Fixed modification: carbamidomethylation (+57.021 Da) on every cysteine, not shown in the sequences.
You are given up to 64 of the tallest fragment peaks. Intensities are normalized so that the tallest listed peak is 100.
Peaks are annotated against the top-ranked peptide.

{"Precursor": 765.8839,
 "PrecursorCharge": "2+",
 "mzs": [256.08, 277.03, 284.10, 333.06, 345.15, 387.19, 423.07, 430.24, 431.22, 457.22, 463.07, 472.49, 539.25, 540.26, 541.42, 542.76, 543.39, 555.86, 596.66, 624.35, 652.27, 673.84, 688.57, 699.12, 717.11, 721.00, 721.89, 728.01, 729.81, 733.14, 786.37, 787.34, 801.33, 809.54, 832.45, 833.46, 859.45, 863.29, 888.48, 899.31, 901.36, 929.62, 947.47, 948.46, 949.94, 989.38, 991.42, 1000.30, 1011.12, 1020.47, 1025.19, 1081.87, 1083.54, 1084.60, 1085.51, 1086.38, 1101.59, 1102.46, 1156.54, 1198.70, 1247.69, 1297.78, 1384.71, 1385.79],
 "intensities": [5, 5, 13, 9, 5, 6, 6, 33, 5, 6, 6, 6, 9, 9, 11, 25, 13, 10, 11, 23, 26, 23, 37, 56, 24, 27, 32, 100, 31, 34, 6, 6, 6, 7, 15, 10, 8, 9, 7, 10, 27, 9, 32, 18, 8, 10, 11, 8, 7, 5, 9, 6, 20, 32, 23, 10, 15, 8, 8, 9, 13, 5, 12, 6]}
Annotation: y3+ +PWK = 430.24 | y4+ +L = 543.39 | y7+ +SDS = 832.45 | y8+ +D = 947.47 | y9+ +H = 1084.60 | y9++ = 542.76 | y10+ +Y = 1247.69 | y10++ = 624.35 | y11++ +V = 673.84 | b3+ +LAV = 284.10 | b7+ = 786.37 | b8+ +D = 901.36 | b10+ +SL = 1101.59 | b11+ +P = 1198.70 | b12+ +W = 1384.71 | b10-H2O+ = 1083.54 | a3+ = 256.08 | y3+ iso1 = 431.22 | y7+ iso1 = 833.46 | y8+ iso1 = 948.46 | y9+ iso1 = 1085.51 | b10+ iso1 = 1102.46 | b12+ iso1 = 1385.79
Peptide candidates:
1) LAVYHDSDSLPWK: 0.99
Precursor mass error: +1.2 ppm; Matched intensity: 39%; Measured neutral mass: 1529.753 Da; Order not shown by the fragments: L1-A2

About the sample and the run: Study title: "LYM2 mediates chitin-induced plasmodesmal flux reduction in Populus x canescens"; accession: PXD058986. The sample material stems from Populus tremula x Populus alba. Experimental condition: strain: INRA 717-1B4; material: leaf; extract: chitin bead affinity pull-down, SDS-PAGE gel slice in-gel tryptic digest. Digested with trypsin. Spectra were acquired on LTQ Orbitrap Velos. MS2 resolution: low (0.5 m/z tolerance).